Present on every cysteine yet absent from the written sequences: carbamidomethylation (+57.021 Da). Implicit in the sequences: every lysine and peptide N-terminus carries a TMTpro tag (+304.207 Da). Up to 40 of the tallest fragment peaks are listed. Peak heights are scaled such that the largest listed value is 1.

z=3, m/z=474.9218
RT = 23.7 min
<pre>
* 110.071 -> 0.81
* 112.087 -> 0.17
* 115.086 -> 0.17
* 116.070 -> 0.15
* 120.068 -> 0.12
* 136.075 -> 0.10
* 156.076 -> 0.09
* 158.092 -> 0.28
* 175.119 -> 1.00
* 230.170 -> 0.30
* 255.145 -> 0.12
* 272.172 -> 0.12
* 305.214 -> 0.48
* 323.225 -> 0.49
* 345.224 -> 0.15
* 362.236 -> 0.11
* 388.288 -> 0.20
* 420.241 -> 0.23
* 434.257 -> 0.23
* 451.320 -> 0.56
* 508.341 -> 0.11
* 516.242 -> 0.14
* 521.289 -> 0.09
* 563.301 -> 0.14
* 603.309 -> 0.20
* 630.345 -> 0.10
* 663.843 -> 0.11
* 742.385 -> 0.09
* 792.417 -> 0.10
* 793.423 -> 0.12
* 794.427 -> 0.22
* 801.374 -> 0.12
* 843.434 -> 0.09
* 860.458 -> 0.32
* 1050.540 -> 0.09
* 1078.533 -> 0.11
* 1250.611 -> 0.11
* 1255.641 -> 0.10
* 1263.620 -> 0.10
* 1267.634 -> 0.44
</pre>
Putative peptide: EETREEAVR
ID confidence: confident
Lower-ranked matches: nothing close
Modified residues: only the fixed ones
Chemical formula: C52[13C]7H100N16[15N]2O22
Monoisotopic mass: 1421.7435 Da
Bond coverage: 5 of 8
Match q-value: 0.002
Source protein: Retinaldehyde-binding protein 1 (Rlbp1, Q9Z275)
Taxon: Mus musculus
Neutral mass: 1421.744 Da
Assigned peaks:
mz,ion
112.087,imm(R-NH3)
158.092,y_1-NH3
175.119,y_1
305.214,tag ion
345.224,y_3
434.257,b_1
516.242,int(ETRE)
563.301,b_2
603.309,y_5
742.385,y_6-NH3
843.434,y_7-NH3
860.458,y_7
1050.540,a_6
1078.533,b_6

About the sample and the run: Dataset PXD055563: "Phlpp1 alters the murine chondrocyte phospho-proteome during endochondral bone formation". The sample comes from Mus musculus. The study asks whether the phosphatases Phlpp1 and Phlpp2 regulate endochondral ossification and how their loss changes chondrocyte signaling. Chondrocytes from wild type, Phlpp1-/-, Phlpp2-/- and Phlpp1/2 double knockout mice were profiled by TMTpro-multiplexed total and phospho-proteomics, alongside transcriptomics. The sample: material: chondrocytes; extract: total protein (unenriched); fraction: 01. Proteins were digested with trypsin. Measurements were performed with Orbitrap Fusion Lumos as the instrument.